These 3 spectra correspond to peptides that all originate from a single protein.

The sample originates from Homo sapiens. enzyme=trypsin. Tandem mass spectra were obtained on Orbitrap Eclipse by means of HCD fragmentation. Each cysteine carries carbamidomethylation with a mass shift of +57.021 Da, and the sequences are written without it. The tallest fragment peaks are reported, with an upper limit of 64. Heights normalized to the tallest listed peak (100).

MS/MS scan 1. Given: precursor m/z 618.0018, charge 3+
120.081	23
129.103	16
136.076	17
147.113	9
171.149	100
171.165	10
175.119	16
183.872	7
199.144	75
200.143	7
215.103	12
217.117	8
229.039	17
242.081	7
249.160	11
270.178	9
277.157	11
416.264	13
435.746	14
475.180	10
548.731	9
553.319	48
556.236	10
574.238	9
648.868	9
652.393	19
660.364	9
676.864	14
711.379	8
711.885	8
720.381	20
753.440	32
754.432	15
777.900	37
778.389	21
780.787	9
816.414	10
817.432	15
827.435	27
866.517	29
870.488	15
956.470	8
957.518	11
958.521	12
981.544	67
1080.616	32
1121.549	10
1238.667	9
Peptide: VVVDSGGGTVDLTVHQIR
ID confidence: 99%
Lower-ranked matches: n/a
Annotation: 171.149 -> a2+, 175.119 -> y1+, 199.144 -> b2+, 215.103 -> internal VD, 416.264 -> y3+, 553.319 -> y4+, 652.393 -> y5+, 676.864 -> y13++, 711.379 -> y14-H2O++, 711.885 -> y14-H2O++ isotope, 720.381 -> y14++, 753.440 -> y6+, 777.900 -> y15++, 827.435 -> y16++, 866.517 -> y7+, 981.544 -> y8+, 1080.616 -> y9+, 1238.667 -> y11+

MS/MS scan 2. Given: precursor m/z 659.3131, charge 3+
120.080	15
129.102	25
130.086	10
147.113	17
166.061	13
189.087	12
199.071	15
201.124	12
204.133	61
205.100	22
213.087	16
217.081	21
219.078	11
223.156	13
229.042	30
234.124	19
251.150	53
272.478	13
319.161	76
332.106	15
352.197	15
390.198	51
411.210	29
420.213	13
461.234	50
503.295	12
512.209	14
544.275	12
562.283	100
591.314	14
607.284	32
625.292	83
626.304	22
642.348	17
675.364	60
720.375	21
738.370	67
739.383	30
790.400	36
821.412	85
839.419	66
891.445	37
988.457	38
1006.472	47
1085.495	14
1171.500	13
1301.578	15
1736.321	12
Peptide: LHTTGDLTMDTDLTAAN[+0.9840]GK
ID confidence: 99%
Lower-ranked matches: n/a
Annotation: 129.102 -> y1-H2O+, 130.086 -> y1-NH3+, 147.113 -> y1+, 189.087 -> internal DT-CO, 199.071 -> internal DT-H2O, 204.133 -> y2+, 217.081 -> internal DT, 223.156 -> a2+, 251.150 -> b2+, 319.161 -> y3+, 332.106 -> internal DTD, 352.197 -> b3+, 390.198 -> y4+, 411.210 -> b8-H2O++, 420.213 -> b8++, 461.234 -> y5+, 544.275 -> y6-H2O+, 562.283 -> y6+, 607.284 -> b6-H2O+, 625.292 -> b6+, 675.364 -> y7+, 720.375 -> b7-H2O+, 738.370 -> b7+, 790.400 -> y8+, 821.412 -> b8-H2O+, 839.419 -> b8+, 891.445 -> y9+, 988.457 -> y10-H2O+, 1006.472 -> y10+, 1085.495 -> b10+, 1301.578 -> b12+

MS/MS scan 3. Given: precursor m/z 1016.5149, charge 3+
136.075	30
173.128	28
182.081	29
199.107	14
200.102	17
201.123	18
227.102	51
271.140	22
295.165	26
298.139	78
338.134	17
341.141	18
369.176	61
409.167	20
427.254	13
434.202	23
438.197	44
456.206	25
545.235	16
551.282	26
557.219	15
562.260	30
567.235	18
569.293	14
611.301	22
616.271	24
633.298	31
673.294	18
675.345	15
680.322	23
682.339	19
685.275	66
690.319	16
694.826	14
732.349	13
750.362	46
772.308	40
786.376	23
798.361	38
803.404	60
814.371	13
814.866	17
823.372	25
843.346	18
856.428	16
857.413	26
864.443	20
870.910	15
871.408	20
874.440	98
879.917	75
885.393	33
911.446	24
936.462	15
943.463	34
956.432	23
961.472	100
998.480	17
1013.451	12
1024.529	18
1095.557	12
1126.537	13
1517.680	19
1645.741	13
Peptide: QAAYQAGLASPENSEQLIIALEPEAASIY
ID confidence: 99%
Lower-ranked matches: n/a
Annotation: 136.075 -> immonium Y, 173.128 -> internal SI-CO, 182.081 -> y1+, 199.107 -> internal PE-CO, 200.102 -> b2+, 201.123 -> internal SI, 227.102 -> internal PE, 271.140 -> b3+, 295.165 -> y2+, 298.139 -> internal PEA, 369.176 -> internal PEAA, 427.254 -> internal IALE, 434.202 -> b4+, 456.206 -> internal PEAAS, 545.235 -> b5-NH3+, 557.219 -> internal PENSE, 562.260 -> b5+, 569.293 -> internal PEAASI, 616.271 -> b6-NH3+, 633.298 -> b6+, 673.294 -> b7-NH3+, 685.275 -> internal PENSEQ, 690.319 -> b7+, 732.349 -> y7-H2O+, 750.362 -> y7+, 786.376 -> b8-NH3+, 803.404 -> b8+, 856.428 -> b9-H2O+, 857.413 -> b9-NH3+, 874.440 -> b9+, 943.463 -> b10-H2O+, 961.472 -> b10+, 1517.680 -> b15+, 1645.741 -> b16+

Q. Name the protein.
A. Heat shock 70 kDa protein 12A (HSPA12A, O43301).

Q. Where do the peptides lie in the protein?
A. LHTTGDLTMDTDLTAANGK (143-161), QAAYQAGLASPENSEQLIIALEPEAASIY (217-245), VVVDSGGGTVDLTVHQIR (312-329).

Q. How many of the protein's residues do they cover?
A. Of 675 residues, they cover 66 (10%).